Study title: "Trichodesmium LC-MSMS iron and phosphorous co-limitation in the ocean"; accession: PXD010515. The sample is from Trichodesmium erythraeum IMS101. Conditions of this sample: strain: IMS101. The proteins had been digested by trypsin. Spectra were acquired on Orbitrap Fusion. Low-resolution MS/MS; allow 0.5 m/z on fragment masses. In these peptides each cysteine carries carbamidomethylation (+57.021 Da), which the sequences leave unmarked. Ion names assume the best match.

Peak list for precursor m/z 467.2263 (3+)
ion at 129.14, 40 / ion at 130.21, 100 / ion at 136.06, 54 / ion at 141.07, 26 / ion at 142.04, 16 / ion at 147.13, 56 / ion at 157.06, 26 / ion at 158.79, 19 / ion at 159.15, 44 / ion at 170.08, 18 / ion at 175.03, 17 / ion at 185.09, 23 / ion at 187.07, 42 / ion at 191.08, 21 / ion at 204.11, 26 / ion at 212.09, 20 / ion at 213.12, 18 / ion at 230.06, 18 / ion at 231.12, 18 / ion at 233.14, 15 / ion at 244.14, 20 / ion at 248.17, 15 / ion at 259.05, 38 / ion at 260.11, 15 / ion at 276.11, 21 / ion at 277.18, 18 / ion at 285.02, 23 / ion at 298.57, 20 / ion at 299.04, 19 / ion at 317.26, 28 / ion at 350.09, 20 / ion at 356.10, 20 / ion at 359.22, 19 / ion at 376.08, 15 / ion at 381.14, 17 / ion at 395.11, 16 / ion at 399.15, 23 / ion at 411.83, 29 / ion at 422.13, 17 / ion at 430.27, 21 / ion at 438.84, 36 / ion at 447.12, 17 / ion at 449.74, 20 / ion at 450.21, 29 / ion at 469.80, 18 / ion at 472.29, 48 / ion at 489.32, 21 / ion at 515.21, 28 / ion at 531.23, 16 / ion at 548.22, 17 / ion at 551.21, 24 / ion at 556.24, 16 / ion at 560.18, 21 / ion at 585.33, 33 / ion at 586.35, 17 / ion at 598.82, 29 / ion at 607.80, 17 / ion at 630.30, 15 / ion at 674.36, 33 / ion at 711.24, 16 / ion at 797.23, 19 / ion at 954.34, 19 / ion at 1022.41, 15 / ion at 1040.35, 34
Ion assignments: y1 = 147.13; y3 = 317.26; y6++ = 411.83; b2 = 187.07; y1-H2O = 129.14; Y immonium = 136.06; W immonium = 159.15
Peptide call: GEEFDRYWGLK
ID confidence: 95%
Chemical formula: C65H90N16O19
Monoisotopic mass: 1398.6568 Da
Precursor mass error: +0.2 ppm
Protein: Response regulator receiver protein (Tery_3248, Q10ZG2)
Measured neutral mass: 1398.657 Da
Residues whose order the peaks leave open: G1-E2, E3-D5, R6-W8, G9-L10